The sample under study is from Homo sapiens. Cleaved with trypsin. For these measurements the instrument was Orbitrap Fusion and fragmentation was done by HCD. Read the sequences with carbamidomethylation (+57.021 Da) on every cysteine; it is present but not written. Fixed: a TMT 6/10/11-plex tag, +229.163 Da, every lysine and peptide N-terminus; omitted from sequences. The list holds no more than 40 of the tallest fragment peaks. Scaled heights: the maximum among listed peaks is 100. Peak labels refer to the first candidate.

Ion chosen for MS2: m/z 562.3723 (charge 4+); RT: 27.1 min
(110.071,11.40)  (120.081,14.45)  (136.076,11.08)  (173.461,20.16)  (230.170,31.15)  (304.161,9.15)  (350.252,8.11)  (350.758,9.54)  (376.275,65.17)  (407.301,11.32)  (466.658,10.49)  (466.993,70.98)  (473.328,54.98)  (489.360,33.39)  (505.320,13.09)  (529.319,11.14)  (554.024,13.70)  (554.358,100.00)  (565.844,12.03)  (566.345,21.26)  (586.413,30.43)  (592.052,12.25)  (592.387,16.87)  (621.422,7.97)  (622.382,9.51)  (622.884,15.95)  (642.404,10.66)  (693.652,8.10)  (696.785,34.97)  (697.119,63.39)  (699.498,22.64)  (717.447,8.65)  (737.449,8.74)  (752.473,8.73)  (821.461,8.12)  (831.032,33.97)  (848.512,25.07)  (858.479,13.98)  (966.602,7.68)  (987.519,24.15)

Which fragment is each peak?
376.275 y1+ +K; 473.328 y2+ +P; 586.413 y3+ +I; 848.512 y5+ +FD; 717.447 y8++ +IKN(deam); 554.024 y10+++ +II; 350.758 b2++ +KI; 407.301 b3++ +I; 466.993 b6+++ +IKN(deam); 831.032 b8++ +FD; 554.358 b8+++; 592.052 b9+++ +I; 120.081 Imm-F; 230.170 cleaved tag; 592.387 b9+++ isotope

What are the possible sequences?
KIIIKN(deam)FDIPK, probability 95%

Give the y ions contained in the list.
y1, y2, y3, y5, y8 and y10.

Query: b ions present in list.
b2, b3, b6, b8 and b9.